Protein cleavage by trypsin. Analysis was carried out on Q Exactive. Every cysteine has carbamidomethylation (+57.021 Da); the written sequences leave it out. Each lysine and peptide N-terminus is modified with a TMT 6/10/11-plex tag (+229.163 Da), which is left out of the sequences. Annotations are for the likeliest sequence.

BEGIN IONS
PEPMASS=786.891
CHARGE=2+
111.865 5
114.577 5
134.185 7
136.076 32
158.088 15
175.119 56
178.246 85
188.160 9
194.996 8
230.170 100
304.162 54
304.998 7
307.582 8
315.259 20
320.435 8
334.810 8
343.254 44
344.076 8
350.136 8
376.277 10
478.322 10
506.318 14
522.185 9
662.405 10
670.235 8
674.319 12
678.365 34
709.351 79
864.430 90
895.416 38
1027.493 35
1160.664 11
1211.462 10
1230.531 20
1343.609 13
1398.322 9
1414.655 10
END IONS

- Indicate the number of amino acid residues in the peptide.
  Length: 11 residues.

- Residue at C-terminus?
  Residue: arginine (R).

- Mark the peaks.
  175.119 y1+ +R
304.162 y2+ +E
709.351 y5+ +YLE
895.416 y7+ +AD
1230.531 y10+ +YGD
343.254 b1+ +L
506.318 b2+ +Y
678.365 b4+ +GD
864.430 b6+ +AD
1027.493 b7+ +Y
315.259 a1+
478.322 a2+
350.136 internal-ADY
136.076 imm. Y
230.170 cleaved tag

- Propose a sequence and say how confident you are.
  LYGDADYLEER (very high)